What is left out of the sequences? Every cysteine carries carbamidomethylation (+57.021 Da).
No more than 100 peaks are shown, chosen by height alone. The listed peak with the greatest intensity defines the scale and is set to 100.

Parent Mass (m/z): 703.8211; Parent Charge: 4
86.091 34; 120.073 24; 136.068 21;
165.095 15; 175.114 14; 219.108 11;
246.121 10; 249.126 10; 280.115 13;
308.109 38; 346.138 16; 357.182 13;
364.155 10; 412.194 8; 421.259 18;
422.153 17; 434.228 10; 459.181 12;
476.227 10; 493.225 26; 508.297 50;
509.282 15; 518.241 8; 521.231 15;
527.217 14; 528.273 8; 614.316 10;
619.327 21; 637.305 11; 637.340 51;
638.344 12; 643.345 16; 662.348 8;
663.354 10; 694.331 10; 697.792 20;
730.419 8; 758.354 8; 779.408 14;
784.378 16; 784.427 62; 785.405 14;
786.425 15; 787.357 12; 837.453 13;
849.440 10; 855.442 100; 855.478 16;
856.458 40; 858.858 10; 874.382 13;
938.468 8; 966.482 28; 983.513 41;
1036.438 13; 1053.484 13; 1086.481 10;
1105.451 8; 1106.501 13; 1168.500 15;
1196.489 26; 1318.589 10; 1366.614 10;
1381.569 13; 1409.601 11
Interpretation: FCNVDDDELREYCIQAFESFVR [strong, 90%]
Formula: C122H178N32O41S2; Calculated mass: 2811.2269 Da; Bonds covered: 9 of 21; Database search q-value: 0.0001; Protein match: Cullin-associated NEDD8-dissociated protein 1 (CAND1, Q86VP6); Residues: 263-284; Species: Homo sapiens; Neutral mass: 2811.255 Da
Peaks accounted for:
a2 280.115
b2 308.109
int. FES 364.155
y3 421.259
b3 422.153
a4 493.225
y4 508.297
b4 521.231
y5-H2O 619.327
y5 637.340
y5 isotope 638.344
y7 855.442
b13++ 858.858
y8-NH3 966.482
y8 983.513
b19++ 1196.489

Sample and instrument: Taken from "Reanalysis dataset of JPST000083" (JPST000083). The origin of the sample is Homo sapiens. Conditions of this sample: strain: 414C2 induced pluripotent stem cell line; material: cells. The digestion used trypsin. The mass spectrometer was TripleTOF 5600.